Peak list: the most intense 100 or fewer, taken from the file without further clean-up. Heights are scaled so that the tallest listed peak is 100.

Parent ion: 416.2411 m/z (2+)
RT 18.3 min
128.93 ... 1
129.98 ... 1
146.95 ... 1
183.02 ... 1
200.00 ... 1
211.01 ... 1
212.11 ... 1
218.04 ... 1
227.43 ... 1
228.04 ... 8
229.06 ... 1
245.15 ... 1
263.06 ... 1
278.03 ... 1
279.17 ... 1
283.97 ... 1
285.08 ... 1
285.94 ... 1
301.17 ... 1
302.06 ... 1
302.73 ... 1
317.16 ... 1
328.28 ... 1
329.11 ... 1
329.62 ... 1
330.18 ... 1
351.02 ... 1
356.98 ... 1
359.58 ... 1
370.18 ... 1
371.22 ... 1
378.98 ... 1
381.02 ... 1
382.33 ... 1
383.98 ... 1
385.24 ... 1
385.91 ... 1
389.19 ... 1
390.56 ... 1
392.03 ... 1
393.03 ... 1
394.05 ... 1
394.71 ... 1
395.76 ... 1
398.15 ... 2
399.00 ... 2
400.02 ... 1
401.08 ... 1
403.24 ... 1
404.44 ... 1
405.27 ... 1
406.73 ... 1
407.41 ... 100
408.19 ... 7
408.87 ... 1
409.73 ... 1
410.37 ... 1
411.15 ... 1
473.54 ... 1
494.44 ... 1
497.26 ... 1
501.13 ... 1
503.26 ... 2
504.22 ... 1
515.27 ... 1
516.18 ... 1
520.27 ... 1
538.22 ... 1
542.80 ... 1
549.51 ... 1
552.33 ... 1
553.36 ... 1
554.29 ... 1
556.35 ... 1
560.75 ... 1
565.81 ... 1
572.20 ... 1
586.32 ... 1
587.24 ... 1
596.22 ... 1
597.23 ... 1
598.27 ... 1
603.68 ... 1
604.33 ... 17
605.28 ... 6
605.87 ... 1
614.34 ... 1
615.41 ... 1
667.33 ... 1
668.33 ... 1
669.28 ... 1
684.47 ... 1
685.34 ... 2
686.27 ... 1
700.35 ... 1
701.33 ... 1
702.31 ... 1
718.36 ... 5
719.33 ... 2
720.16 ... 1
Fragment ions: 604.33 y(5)+, 718.36 y(6)+, 228.04 b(2)+, 407.41 precursor-H2O++, 605.28 y(5)+ isotope, 719.33 y(6)+ isotope
Ranked matches:
1. INTWVAK (confidence 0.99)
Modified residues: none
Monoisotopic mass: 830.4650 Da
Share of listed intensity explained: 78%
Cleavages seen: 2 of 6
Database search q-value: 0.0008
Source protein: Plasma protease C1 inhibitor (SERPING1, P05155)
Protein positions: 262-268
Protein's organism: Homo sapiens
Cleavage: one end was not made by the enzyme
Order not shown by the fragments: T3-K7

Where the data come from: The sample is from Homo sapiens. Recorded for this sample: material: blood serum; extract: monomeric IgA1 fraction. The enzyme used for digestion was trypsin. Acquisition was done on LTQ Orbitrap Velos. Fragment m/z values are accurate only to about 0.5.